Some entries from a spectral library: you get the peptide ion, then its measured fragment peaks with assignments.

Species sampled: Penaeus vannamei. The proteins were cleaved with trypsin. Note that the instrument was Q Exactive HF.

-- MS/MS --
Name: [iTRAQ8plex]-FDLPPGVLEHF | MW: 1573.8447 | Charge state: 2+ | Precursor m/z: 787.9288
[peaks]
104.053 <4>
110.071 <100> = imm H
130.065 <5>
136.076 <11>
139.087 <4>
141.093 <8>
143.101 <8>
145.099 <14>
147.110 <8>
149.116 <5>
156.076 <10>
157.096 <5> = GV internal
159.091 <13>
163.111 <7>
169.097 <4>
175.119 <11>
201.182 <22>
203.183 <11>
205.190 <6>
219.192 <16>
221.103 <6>
221.194 <7>
223.201 <7>
249.098 <12> = EH-H2O internal
252.134 <8> = PPG internal
253.078 <15>
257.139 <4>
262.150 <6>
267.108 <15> = EH internal
285.134 <13> = y2-H2O
303.145 <58> = y2
305.208 <13>
323.209 <9>
351.202 <9> = PPGV internal
380.191 <4> = LEH internal
414.175 <7> = y3-H2O
418.293 <9>
424.282 <6> = a1
432.186 <8> = y3
451.317 <13>
452.275 <16> = b1
464.286 <9> = PPGVL internal
496.280 <4>
521.282 <5>
529.272 <4>
545.272 <6> = y4
566.290 <7>
567.304 <73> = b2
593.329 <16> = PPGVLE internal
622.315 <6>
652.395 <8> = a3
679.384 <4>
680.388 <55> = b3
730.388 <7>
777.444 <9> = b4
798.414 <9> = y7
895.467 <22> = y8
909.416 <5>
931.517 <13> = b6
1030.587 <12> = b7
1158.604 <4>
1270.630 <6>
1271.660 <8>
1272.693 <13>
ID confidence: high, 99%

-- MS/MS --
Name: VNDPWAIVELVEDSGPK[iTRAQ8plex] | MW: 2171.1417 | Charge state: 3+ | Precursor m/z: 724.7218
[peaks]
102.055 <8> = imm E
136.076 <4>
143.101 <3>
145.100 <3>
145.110 <3>
159.092 <5> = imm W
160.089 <4>
175.119 <12>
185.165 <4>
201.124 <6>
201.182 <11>
213.160 <4>
214.119 <5> = b2
217.082 <3>
219.193 <15>
229.118 <13>
242.078 <3>
243.134 <5>
253.079 <100>
256.145 <4>
259.092 <6>
274.688 <23> = y2++
284.140 <10>
299.062 <3>
303.200 <5> = y3++
305.210 <6> = whole tag
312.177 <3>
329.146 <6> = b3
342.202 <10> = IVE internal
344.146 <3> = VED internal
352.148 <10>
355.175 <12> = PWA internal
385.233 <6>
389.130 <3> = EDSG internal
441.269 <4> = VELV internal
451.317 <19> = y1
468.262 <8> = PWAI internal
470.204 <5> = DPWA internal
481.193 <3>
548.371 <25> = y2
567.224 <3>
567.328 <4> = PWAIV internal
605.392 <14> = y3
611.365 <6>
683.311 <8> = b6
692.425 <12> = y4
696.371 <3> = PWAIVE internal
697.352 <3>
740.410 <7>
779.376 <3> = b7-NH3
796.399 <11> = b7
807.449 <10> = y5
839.470 <7>
889.437 <3>
895.462 <4> = b8
918.486 <3> = y6-H2O
936.493 <11> = y6
958.552 <4>
959.565 <5>
968.514 <7>
1024.518 <6> = b9
1035.557 <3> = y7
1097.560 <23>
1196.630 <15>
ID confidence: high, 99%

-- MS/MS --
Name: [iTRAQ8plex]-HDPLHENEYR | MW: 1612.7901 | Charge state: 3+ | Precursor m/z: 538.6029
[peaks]
110.071 <100> = imm H
136.075 <9> = imm Y
139.086 <11>
141.093 <26>
143.099 <7>
145.099 <9>
147.110 <19>
149.116 <9>
153.077 <10>
153.107 <9>
156.077 <6>
157.097 <11>
158.080 <9>
159.103 <19>
160.087 <22>
161.110 <7>
162.094 <8>
163.097 <12>
163.110 <11>
167.055 <11>
175.119 <21> = y1
181.072 <15>
183.149 <15>
201.182 <21>
203.183 <24>
205.190 <10>
219.193 <21>
221.194 <27>
221.636 <13> = b1++
223.200 <9>
267.108 <7> = HE internal
273.133 <7>
279.149 <37> = b2++
283.048 <6>
299.057 <25>
301.059 <35>
301.126 <10>
305.207 <16>
317.171 <9>
323.217 <33>
327.675 <14> = b3++
338.181 <28> = y2
344.134 <10>
345.209 <6>
346.974 <6>
361.026 <7>
386.215 <10>
398.181 <13>
414.271 <8> = a1
417.034 <16>
424.187 <41> = y6++
442.265 <16> = b1
451.313 <19>
518.296 <7>
529.252 <14> = y8++
557.291 <58> = b2
581.266 <18> = y4
636.392 <11>
710.309 <31> = y5
735.435 <8>
767.430 <8> = b4
847.367 <29> = y6
898.521 <6>
1057.507 <10> = y8
ID confidence: high, 99%